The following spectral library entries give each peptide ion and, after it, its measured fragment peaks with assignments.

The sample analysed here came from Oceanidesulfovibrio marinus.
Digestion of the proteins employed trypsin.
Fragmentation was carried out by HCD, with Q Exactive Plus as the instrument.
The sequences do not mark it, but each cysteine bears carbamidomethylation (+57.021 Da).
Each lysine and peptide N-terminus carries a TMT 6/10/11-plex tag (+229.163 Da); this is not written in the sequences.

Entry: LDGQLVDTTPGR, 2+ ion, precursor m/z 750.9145
<peaks>
458.28=100 b2
230.17=54 tag ion
175.12=54 y1
531.29=47 y5
1043.55=46 y10
549.32=39
442.19=34
548.32=32
951.45=31
313.15=30
1342.64=29
1341.64=21
329.24=20
343.25=18 b1
1171.53=18
970.54=17 b7
301.24=16
741.38=16
718.39=15
950.45=15
312.17=14 y3-NH3
728.90=13
1158.58=12 y11
1042.49=12
638.31=11
1212.57=10
329.19=9 y3
271.18=8
1170.53=8
1270.60=8
315.26=8 a1
1325.65=7
261.12=7
1041.49=7
425.17=7
233.13=7
187.59=7
361.26=7
414.20=7 int(DGQL)
822.41=7
187.60=6
1211.57=6
949.45=5
202.12=5
158.09=5 y1-NH3
690.37=5
176.16=4
285.15=4
735.38=4
923.46=4
175.16=4
515.30=4 b3
258.11=4
457.28=4
689.37=4
855.52=4 b6
487.26=3
621.29=3
756.45=3 b5
821.41=3
1340.64=3
1172.51=3
1324.64=3
1169.54=3
188.16=3
646.31=3 y6
156.11=3
1271.63=3
398.17=3
157.11=3 y1-H2O
742.88=3
1346.68=3
185.09=3
269.12=3
1040.49=3
308.16=3
173.15=2
102.06=2
409.22=2
112.09=2 imm R-NH3
172.11=2
620.30=2
1172.64=2 b9
248.18=2
187.72=2
922.46=2
985.47=2
288.20=2
116.07=2
999.52=2
643.36=2 b4
431.29=2
454.23=2
1269.60=2
603.34=2
537.27=2
326.17=2
804.40=2
104.05=2
1184.58=2
</peaks>
Reliability: 99%

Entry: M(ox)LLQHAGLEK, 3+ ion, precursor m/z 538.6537
<peaks>
110.07=100 imm H
507.79=62
675.42=55 y4
175.12=49
731.43=32 b4
230.17=32 tag ion
746.46=32 y5
376.28=26 y1
667.43=26 b4-CH4SO
517.32=21 parent-CH4SO+++
771.46=21
505.32=20 y2
301.06=20
919.48=20
434.75=19 b5++
658.37=19
402.75=17
300.06=15
104.05=14 imm M
506.31=14
442.26=14 y6++
220.64=14
918.48=13
299.06=13
420.75=12
619.36=11
345.22=11
425.26=11
603.37=10 b3
618.40=10 y3
418.03=10
344.21=10
158.09=10
530.30=9
764.38=9
438.27=8
470.27=8 b6++
466.78=8
433.30=8
490.29=8 b2
101.07=7 imm Q
902.50=7
289.13=7
670.36=7
447.31=7
922.48=6
457.30=6
209.10=6
149.04=6
498.78=6 b7++
417.03=5
847.45=5
112.09=5
529.80=5
426.29=5 b2-CH4SO
167.06=5
354.22=5
504.33=5
176.16=5
507.29=4
511.38=4
377.20=4 b1
733.40=4
151.04=4
248.18=4
302.19=4
456.27=4
883.52=4 y6
134.70=3
283.05=3
511.65=3
134.70=3
221.10=3
288.20=3
533.30=3
493.96=3
487.31=3 y2-H2O
429.30=3
102.06=3 imm E
734.36=3
120.08=3
620.31=3
134.83=3
353.22=3
532.98=3 parent-NH3+++
895.42=3
263.66=3
223.06=3
509.32=3
466.25=3
347.97=2
544.33=2
174.07=2
412.75=2
346.97=2
416.04=2
330.27=2
546.38=2
116.07=2
426.74=2
</peaks>
Reliability: 99%

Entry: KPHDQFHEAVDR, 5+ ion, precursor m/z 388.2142
<peaks>
492.30=100
110.07=81 imm H
175.12=71 y1
382.54=58
573.26=55
562.34=53
367.23=47
393.23=45
365.24=42
185.16=41
376.28=39
355.07=39
136.08=37
385.18=32
230.17=31 tag ion
102.06=27 imm E
262.16=23
506.32=23
460.25=23 y4
441.21=23
474.27=23
706.40=21
695.35=21
330.94=20
294.22=20 b1++
287.13=20
263.66=19
532.82=18 b5++
447.31=17
375.20=17
526.31=16
246.16=16
606.35=16 b6++
468.79=15 b4++
248.18=15
265.19=15
213.16=15
290.15=15 y2
523.32=14
147.06=14
381.55=13
229.62=13
232.66=13
440.92=13
330.20=13
331.19=13
403.23=13
304.16=13
120.08=13 imm F
371.24=12
529.32=11
254.65=11
360.24=11
672.33=11
239.66=11
635.36=10
592.35=10
355.55=10 b5+++
591.37=10
379.19=10
221.78=10
333.19=10
347.19=10
694.35=10
555.25=10
158.09=9 y1-NH3
170.12=9
556.36=9
638.33=9
464.31=9
371.10=9
341.18=8
473.33=8
365.20=8
450.25=8 b7+++
302.08=8
112.09=8 imm R-NH3
655.35=8
458.23=8
329.70=7
319.17=7
184.12=7
317.20=7
191.08=7
312.86=7 b4+++
345.20=6
358.17=6
378.93=6
288.20=6
386.26=6
411.27=6 b3++
269.65=6
637.33=6
589.29=6 y5
342.74=6 b2++
372.88=6
183.12=5
273.12=5 y2-NH3
207.11=5
491.30=5
</peaks>
Reliability: 99%

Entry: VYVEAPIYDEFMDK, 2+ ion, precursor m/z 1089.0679
<peaks>
507.20=100
230.17=93 tag ion
376.28=75 y1
720.41=52 b4
688.43=51
791.45=50 b5
329.24=50 b1
1030.60=48
1147.47=48
492.30=45 b2
343.25=45
175.12=44
575.34=42
931.53=37
735.31=36
1386.68=32 y9
474.29=31 b2-H2O
591.37=29 b3
1489.64=24
1303.56=24
874.50=23
301.24=23 a1
315.26=21
1457.72=16 y10
898.45=15 y5
670.41=14
491.30=11 y2
1849.90=11 y13 isotope
1586.76=10 y11
1002.60=10
769.41=9 y4
2019.96=9
1080.05=9 parent-H2O++
1834.80=8
1848.90=8 y13
1703.77=8
921.37=8
1670.87=8
1442.76=7
1279.67=7 b9
1176.55=7 y7
660.43=7
563.38=7 a3
121.06=7
622.34=7 y3
846.51=6
1001.59=6 b7
1013.48=6 y6
176.16=5
1801.86=5 b13
1067.61=5
1246.54=5
622.22=5
121.00=5
1686.83=5 b12
692.42=5 a4
464.31=5 a2
1603.72=5
173.15=5
136.08=4 imm Y
557.33=4
248.18=4
456.34=4
197.13=4
547.35=4
1130.44=4
1602.73=4
531.32=4
1685.83=4 y12
763.46=4 a5
644.40=4
2002.95=4
1053.66=4
413.17=4
159.09=3
121.06=3
1052.65=3
888.50=3 b6
121.11=3
402.25=3
169.13=3
121.01=3
121.12=3
188.16=3
1256.69=3
301.66=3
375.27=3
290.15=3
1948.93=3
1408.72=3 b10
1068.53=3
1555.81=3
921.46=3
489.36=3
1027.57=2
605.20=2
110.07=2
175.09=2
235.14=2
2018.94=2
</peaks>
Reliability: 99%